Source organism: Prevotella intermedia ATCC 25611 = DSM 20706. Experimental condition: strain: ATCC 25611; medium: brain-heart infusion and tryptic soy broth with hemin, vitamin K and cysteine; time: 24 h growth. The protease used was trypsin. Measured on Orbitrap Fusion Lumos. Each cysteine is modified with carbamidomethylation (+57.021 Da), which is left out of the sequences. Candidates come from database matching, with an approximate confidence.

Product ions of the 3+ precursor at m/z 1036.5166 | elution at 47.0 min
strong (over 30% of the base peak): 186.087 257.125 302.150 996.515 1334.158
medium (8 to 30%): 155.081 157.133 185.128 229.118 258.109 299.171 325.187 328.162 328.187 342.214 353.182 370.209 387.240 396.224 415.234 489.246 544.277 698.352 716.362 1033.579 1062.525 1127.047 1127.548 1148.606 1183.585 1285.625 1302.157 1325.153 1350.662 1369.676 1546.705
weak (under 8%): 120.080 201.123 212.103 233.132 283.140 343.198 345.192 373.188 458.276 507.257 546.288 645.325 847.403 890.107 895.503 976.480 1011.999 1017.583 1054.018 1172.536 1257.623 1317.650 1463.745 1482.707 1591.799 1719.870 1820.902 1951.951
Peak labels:
507.257 → y4
1033.579 → y8
1148.606 → y9 +D
1350.662 → y11 +SD
1463.745 → y12 +L
1591.799 → y13 +Q
1719.870 → y14 +Q
1820.902 → y15 +T
1951.951 → y16 +M
976.480 → y16(2+)
1011.999 → y17(2+) +A
1062.525 → y18(2+) +T
1127.047 → y19(2+) +E
1183.585 → y20(2+) +I
1285.625 → y22(2+) +GF
1334.158 → y23(2+) +P
1369.676 → y24(2+) +A
186.087 → b2 +AN
257.125 → b3 +A
370.209 → b4 +I
489.246 → y4-18
1054.018 → y18-17(2+)
1325.153 → y23-18(2+)
353.182 → b4-17
342.214 → a4
155.081 → int(PG)
157.133 → int(AI-28)
185.128 → int(AI)
201.123 → int(LS)
229.118 → int(DI)
299.171 → int(NAI)
302.150 → int(PGF)
373.188 → int(APGF)
415.234 → int(PGFI)
544.277 → int(PGFIE)
645.325 → int(PGFIET)
120.080 → imm(F)
1127.548 → y19(2+) M+1
Suggested sequence: ANAIAPGFIETAMTQQLSDDIRKEW(ox)ASK (firm, 99%)
PTMs: oxidation on W25 | Calculated mass: 3106.5393 Da | Error: -3.7 ppm | Source protein: 3-oxoacyl-[acyl-carrier-protein] reductase (fabG, A0A0H5BA35) | Position in protein: 181-208 | Taxon: Prevotella intermedia | Measured neutral mass: 3106.528 Da | Order taken from the database: A1-N2, G7-F8, S18-D19, I21-E24, W25-K28